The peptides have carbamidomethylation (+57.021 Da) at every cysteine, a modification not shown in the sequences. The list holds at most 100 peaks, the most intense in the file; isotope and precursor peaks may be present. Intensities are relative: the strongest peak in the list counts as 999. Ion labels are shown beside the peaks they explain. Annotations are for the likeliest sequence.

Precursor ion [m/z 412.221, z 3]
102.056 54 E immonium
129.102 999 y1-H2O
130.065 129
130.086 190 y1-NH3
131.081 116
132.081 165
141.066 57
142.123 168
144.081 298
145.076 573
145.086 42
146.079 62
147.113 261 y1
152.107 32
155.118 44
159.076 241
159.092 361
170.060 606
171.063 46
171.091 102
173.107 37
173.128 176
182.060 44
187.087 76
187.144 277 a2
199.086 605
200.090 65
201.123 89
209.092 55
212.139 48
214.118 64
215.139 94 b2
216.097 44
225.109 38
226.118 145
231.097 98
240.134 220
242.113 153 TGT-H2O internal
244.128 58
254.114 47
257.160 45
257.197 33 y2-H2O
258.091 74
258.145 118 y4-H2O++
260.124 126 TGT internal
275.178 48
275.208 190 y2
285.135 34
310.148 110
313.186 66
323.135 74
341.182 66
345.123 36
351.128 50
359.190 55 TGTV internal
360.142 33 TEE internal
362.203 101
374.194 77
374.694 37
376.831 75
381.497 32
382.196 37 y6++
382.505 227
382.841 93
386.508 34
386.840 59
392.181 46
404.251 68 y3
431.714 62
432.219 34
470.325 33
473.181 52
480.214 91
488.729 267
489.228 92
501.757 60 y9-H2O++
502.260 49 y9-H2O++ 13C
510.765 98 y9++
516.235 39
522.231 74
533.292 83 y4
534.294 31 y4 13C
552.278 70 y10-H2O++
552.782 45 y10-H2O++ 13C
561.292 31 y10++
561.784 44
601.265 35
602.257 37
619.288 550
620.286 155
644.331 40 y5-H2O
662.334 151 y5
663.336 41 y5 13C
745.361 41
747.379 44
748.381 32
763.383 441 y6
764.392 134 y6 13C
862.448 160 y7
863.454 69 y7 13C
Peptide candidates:
* ITGTVTEEEKK	confident
PTMs: none; Formula: C52H91N13O21; Calculated mass: 1233.6452 Da; Residues the ladder does not order: G3-T4

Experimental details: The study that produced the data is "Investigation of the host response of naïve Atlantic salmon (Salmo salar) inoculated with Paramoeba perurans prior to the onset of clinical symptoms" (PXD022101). Organism(s): Salmo salar. Sample conditions: material: blood serum. The peptides result from digestion with trypsin. The peptide ions were fragmented by HCD; the mass spectrometer was Q Exactive.